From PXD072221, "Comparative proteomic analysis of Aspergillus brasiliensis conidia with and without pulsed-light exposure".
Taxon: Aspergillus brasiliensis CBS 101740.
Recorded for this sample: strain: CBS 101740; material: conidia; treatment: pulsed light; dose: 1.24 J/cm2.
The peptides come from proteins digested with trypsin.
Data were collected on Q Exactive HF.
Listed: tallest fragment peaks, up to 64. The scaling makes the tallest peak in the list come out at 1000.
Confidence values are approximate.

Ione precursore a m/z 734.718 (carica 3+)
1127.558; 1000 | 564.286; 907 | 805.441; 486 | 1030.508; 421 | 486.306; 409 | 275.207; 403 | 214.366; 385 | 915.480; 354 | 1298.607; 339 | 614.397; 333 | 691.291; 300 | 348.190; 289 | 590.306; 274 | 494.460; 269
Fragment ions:
275.207	y2
486.306	y4
614.397	y5
915.480	y8
1030.508	y9
1127.558	y10
564.286	y10++
805.441	b7
Candidate: KDYLLTAVGNPDGEDKPNKK
ID confidence: 0.90
Next best: n/a
Modified residues: none | Elemental formula: C96H156N26O33 | Monoisotopic mass: 2201.1328 Da | Matched intensity: 70% | Cleavages seen: 7 of 19 | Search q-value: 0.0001 | Protein: Fructose-bisphosphate aldolase (ASPBRDRAFT_115671, A0A1L9UX01)